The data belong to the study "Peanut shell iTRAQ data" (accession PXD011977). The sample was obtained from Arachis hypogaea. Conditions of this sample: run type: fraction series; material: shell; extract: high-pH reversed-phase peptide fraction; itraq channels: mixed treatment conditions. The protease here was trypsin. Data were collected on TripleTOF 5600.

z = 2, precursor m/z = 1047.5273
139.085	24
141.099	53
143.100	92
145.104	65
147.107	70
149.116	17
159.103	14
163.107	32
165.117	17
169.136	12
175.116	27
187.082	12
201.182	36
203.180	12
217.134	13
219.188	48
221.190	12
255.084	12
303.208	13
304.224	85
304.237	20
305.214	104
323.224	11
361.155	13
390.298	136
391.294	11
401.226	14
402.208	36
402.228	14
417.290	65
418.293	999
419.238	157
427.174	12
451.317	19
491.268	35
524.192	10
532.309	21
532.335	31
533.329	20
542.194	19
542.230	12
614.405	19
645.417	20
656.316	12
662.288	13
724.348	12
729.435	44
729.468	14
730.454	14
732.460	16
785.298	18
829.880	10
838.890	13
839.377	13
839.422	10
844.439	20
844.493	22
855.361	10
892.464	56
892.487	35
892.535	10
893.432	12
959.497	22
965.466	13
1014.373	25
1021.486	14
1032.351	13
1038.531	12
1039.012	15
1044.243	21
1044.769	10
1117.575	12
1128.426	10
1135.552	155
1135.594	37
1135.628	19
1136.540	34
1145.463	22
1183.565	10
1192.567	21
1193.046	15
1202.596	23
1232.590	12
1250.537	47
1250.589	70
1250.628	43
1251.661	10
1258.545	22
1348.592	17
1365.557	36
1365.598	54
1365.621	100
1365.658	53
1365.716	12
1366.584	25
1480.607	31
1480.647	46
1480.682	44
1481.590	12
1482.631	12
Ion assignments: y1+ +R (175.116), y3+ +PF (419.238), y4+ +L (532.335), y5+ +L (645.417), y7+ +C[Carbamidomethyl]S (892.464), y9+ +NE (1135.552), y10+ +D (1250.589), y11+ +D (1365.621), y12+ +D (1480.647), y14++ +PV (838.890), b1+ +[iTRAQ8plex]-L (418.293), b4+ +PVD (729.435), b6+ +DD (959.497), b8+ +NE (1202.596), y3-NH3+ (402.208), y10-H2O+ (1232.590), y11-NH3+ (1348.592), y14-H2O++ (829.880), a1+ (390.298), precursor-H2O++ (1038.531), precursor-NH3++ (1039.012), internal C[Carbamidomethyl]SL (361.155), intact tag (305.214)
Rank 1: [iTRAQ8plex]-LPVDDDNEC[Carbamidomethyl]SLLPFR (confidence 0.99)
Modifications: an iTRAQ 8-plex tag on the N-terminus and carbamidomethylation on C9; Bond coverage: 10 of 14; Protein: allantoinase (Ahy_B10g101038, A0A444WYF6); Taxon: Arachis hypogaea; Observed mass: 2093.040 Da